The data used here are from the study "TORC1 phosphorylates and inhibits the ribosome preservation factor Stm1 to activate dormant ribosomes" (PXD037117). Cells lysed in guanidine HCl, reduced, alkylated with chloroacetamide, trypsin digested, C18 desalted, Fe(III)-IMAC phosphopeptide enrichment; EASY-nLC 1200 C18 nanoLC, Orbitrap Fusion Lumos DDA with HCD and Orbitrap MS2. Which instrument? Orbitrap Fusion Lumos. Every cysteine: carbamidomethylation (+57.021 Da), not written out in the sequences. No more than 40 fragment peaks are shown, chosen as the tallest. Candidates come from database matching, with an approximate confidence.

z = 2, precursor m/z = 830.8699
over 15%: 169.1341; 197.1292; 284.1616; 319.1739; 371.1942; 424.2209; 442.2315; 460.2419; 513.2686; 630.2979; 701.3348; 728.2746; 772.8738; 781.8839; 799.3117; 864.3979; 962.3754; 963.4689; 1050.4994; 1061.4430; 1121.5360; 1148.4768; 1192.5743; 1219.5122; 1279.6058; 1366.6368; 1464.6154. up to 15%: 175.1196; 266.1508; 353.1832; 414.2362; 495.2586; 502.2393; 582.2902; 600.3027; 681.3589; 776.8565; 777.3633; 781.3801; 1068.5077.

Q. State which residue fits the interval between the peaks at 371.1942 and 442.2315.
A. Difference 71.0373, in line with alanine (A) (residue mass 71.0371).

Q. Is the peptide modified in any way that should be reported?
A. Modified: yes (phosphorylation on S15).

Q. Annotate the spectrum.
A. 169.13: a2, 175.12: y1, 197.13: b2, 266.15: b3-H2O, 284.16: b3, 319.17: y3, 353.18: b4-H2O, 371.19: b4, 414.24: a5, 424.22: b5-H2O, 442.23: b5, 495.26: b6-H2O, 502.24: y6-H3PO4, 513.27: b6, 582.29: b7-H2O, 600.30: b7, 630.30: y8-H3PO4, 681.36: b8-H2O, 701.33: y9-H3PO4, 728.27: y8, 781.88: p-H3PO4++, 799.31: y9, 864.40: y10-H3PO4, 962.38: y10, 963.47: y11-H3PO4, 1050.50: y12-H3PO4, 1061.44: y11, 1121.54: y13-H3PO4, 1148.48: y12, 1192.57: y14-H3PO4, 1219.51: y13, 1279.61: y15-H3PO4, 1366.64: y16-H3PO4, 1464.62: y16

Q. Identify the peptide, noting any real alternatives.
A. PVSSAASVYAGAGGS[Phospho]GSR
ID confidence: 0.85
Not ruled out: PVSSAASVYAGAGGSGS[Phospho]R, 0.10

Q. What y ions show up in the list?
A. y1, y3, y8, y9, y10, y11, y12, y13 and y16.

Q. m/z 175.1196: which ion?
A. The signal at m/z 175.1196 corresponds to y1, namely the last residue (R), charge 1+.